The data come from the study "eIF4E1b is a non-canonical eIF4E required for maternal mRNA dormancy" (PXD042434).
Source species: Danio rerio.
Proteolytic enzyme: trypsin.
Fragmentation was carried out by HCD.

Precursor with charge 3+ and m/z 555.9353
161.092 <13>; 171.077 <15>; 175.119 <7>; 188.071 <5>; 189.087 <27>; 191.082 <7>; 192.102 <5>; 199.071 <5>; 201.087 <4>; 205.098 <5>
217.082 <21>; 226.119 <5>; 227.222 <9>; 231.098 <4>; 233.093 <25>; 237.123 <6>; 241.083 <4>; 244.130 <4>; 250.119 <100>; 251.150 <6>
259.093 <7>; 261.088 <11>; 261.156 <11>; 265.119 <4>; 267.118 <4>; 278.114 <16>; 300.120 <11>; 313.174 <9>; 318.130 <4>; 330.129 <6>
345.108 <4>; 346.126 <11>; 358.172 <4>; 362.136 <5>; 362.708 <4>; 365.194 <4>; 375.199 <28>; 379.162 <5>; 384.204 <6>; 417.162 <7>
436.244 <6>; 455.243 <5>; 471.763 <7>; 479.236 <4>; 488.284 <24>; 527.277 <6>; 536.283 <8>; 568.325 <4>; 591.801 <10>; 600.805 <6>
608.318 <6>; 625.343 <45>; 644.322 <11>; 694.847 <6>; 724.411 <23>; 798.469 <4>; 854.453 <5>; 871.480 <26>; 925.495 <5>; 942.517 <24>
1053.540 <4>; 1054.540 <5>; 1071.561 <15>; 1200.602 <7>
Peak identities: 161.09 internal TS-CO | 171.08 internal TS-H2O | 189.09 internal TS | 199.07 internal SE-H2O | 201.09 internal EA | 217.08 internal SE | 231.10 internal EE-CO | 237.12 internal YT-CO | 241.08 internal EE-H2O | 244.13 y2-NH3 | 250.12 a2 | 251.15 internal HI | 259.09 internal EE | 261.09 b2-NH3 | 261.16 y2 | 265.12 internal YT | 278.11 b2 | 300.12 internal TSE-H2O | 313.17 y5++ | 318.13 internal TSE | 330.13 internal EEA | 346.13 internal SEE | 358.17 y3-NH3 | 362.14 b3-NH3 | 362.71 y6++ | 365.19 internal HIN | 375.20 y3 | 379.16 b3 | 384.20 internal FVH | 417.16 internal SEEA | 436.24 y7++ | 455.24 internal AFVH | 471.76 y8++ | 479.24 internal HINN | 488.28 y4 | 527.28 y9-H2O++ | 536.28 y9++ | 591.80 y10-H2O++ | 600.81 y10++ | 608.32 y5-NH3 | 625.34 y5 | 644.32 y11++ | 694.85 y12++ | 724.41 y6 | 854.45 y7-NH3 | 871.48 y7 | 925.50 y8-NH3 | 942.52 y8 | 1053.54 y9-H2O | 1054.54 y9-NH3 | 1071.56 y9 | 1200.60 y10
Interpretation: NYTSEEAFVHINNK (secure, 99%)
Precursor mass error: +2.8 ppm
Protein: Lysine--tRNA ligase isoform X1 (kars1, A0AC58FXH6)
Position in protein: 175-188
Observed mass: 1664.784 Da